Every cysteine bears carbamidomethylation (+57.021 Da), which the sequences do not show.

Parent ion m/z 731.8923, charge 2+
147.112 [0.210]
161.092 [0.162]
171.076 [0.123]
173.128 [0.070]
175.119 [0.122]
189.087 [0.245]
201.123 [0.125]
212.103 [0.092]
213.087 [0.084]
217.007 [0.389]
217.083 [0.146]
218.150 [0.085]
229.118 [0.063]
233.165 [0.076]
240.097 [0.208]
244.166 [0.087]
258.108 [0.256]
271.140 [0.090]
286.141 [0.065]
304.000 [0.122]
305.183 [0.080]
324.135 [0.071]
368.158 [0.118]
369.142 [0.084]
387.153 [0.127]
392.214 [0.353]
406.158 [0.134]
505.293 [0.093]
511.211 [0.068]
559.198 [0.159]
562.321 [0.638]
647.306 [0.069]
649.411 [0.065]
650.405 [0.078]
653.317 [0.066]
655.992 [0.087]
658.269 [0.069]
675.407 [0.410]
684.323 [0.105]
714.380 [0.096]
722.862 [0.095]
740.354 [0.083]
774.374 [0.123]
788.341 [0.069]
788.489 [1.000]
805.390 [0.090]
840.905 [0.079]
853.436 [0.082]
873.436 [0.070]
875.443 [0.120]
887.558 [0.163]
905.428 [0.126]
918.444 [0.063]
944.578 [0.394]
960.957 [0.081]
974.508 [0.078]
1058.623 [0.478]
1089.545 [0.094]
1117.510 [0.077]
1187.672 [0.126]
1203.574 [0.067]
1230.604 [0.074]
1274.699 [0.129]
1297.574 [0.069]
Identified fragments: 147.112 = y1 | 161.092 = a2 | 171.076 = b2-H2O | 189.087 = b2 | 201.123 = y2-NH3 | 217.083 = int SE | 218.150 = y2 | 258.108 = b3-H2O | 271.140 = int NGV | 305.183 = y3 | 387.153 = b4-H2O | 392.214 = y4 | 559.198 = b6-NH3 | 562.321 = y6 | 658.269 = b7-NH3 | 675.407 = y7 | 788.489 = y8 | 887.558 = y9 | 944.578 = y10 | 1058.623 = y11 | 1187.672 = y12 | 1274.699 = y13
Candidate sequences:
1) TSSENGVLLGISSAK (very high, 99%)
Modified residues: none; Precursor error: +1.7 ppm; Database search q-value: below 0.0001; From protein: Basement membrane-specific heparan sulfate proteoglycan core protein (LAMA1, F1MEG3); Position in protein: 2936-2950; Order not fixed by the main ion series: T1-S2, G10-I11

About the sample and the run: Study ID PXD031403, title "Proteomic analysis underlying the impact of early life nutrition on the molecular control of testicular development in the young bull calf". The sample analysed here came from Bos taurus. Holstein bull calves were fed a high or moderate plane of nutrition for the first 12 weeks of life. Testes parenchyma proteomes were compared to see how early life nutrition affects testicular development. Conditions of this sample: material: testes parenchyma. Proteins were cut into peptides with trypsin. MS/MS on Q Exactive, fragmentation by HCD.